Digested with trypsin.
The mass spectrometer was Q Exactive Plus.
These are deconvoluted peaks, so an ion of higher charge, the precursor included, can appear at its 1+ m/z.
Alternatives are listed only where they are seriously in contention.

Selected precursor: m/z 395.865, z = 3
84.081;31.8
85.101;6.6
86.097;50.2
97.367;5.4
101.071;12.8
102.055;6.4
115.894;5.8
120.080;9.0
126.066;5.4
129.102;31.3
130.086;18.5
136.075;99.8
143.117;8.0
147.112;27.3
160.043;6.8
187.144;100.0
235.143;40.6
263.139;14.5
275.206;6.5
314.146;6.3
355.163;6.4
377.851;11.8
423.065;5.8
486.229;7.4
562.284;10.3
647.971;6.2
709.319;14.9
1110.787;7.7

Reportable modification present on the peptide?
Yes, oxidation on M5.

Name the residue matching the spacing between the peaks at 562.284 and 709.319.
The match is methionine (M) with oxidation: gap 147.035, residue mass 147.035.

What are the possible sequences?
1. TLYVM(+15.99)GDDKK 99%

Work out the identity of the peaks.
a2 = 187.144 | immonium Y = 136.075 | immonium L/I = 86.097 | internal YV-CO = 235.143 | immonium K-NH3 = 84.081 | y1-H2O = 129.102 | y1 = 147.112 | y1-NH3 = 130.086 | y6 = 709.319 | internal YV = 263.139 | y5 = 562.284 | y8 2+ = 486.229 | y2 = 275.206 | y6 2+ = 355.163

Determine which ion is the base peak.
m/z 187.144 represents a2, namely the first 2 residues (TL), charge 1+, minus CO.

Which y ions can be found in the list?
y1, y2, y5, y6 and y8.

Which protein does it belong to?
Flagellin biosynthesis protein FlgD (BKM63_19675, A0A1J7CKK8), residues 58 to 67.

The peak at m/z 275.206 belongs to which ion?
The peak at m/z 275.206 comes from y2, that is, the last 2 residues (KK), charge 1+.